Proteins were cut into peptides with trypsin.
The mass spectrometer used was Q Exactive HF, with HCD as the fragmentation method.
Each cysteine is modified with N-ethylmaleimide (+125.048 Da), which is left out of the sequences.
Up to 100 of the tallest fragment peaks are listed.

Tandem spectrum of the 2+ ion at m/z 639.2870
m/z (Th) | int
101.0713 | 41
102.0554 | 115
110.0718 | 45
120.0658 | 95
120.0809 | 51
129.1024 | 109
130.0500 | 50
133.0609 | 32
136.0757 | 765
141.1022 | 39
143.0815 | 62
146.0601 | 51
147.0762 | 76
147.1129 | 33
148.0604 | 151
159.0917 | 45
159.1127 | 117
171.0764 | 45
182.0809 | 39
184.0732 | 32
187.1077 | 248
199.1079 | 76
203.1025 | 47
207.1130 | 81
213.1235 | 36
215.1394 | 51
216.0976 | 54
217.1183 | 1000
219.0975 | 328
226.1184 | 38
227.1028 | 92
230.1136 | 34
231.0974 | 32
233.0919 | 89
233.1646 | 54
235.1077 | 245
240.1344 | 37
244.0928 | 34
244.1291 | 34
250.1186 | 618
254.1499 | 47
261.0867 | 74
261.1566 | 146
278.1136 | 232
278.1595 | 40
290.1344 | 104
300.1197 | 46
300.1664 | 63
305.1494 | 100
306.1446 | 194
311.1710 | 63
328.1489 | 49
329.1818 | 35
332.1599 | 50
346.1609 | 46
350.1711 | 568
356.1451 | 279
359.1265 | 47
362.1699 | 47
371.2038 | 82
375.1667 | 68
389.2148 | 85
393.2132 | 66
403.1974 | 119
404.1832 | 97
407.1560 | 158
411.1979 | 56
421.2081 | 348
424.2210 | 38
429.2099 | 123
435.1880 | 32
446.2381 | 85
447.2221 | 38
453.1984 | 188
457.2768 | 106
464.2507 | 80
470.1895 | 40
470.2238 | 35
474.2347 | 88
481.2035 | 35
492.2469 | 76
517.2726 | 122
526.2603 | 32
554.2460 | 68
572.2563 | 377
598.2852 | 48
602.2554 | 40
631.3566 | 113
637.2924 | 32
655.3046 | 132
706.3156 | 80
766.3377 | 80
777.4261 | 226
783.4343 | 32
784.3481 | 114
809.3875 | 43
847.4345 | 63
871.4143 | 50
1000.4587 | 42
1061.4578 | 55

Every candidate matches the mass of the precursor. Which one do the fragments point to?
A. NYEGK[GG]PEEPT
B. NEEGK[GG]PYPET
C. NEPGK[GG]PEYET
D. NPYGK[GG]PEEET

A, sequence NYEGK[GG]PEEPT. Ion types: b and y; matched: 10 for A, 3 for B, 2 for C and 2 for D.

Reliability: firm, 99%
Annotation: y1-H2O at 102.0554; y1 at 120.0658; Y immonium at 136.0757; y2-H2O at 199.1079; y2 at 217.1183; a2 at 250.1186; b2-NH3 at 261.0867; b2 at 278.1136; y3-H2O at 328.1489; y3 at 346.1609; int. PEE at 356.1451; b3 at 407.1560; int. EGK[GG]-H2O at 411.1979; int. EGK[GG] at 429.2099; int. PEEP at 453.1984; int. EGK[GG]P at 526.2603; y5-H2O at 554.2460; y5 at 572.2563; int. K[GG]PEE at 598.2852; b5 at 706.3156; y7 at 871.4143; y8 at 1000.4587; b8 at 1061.4578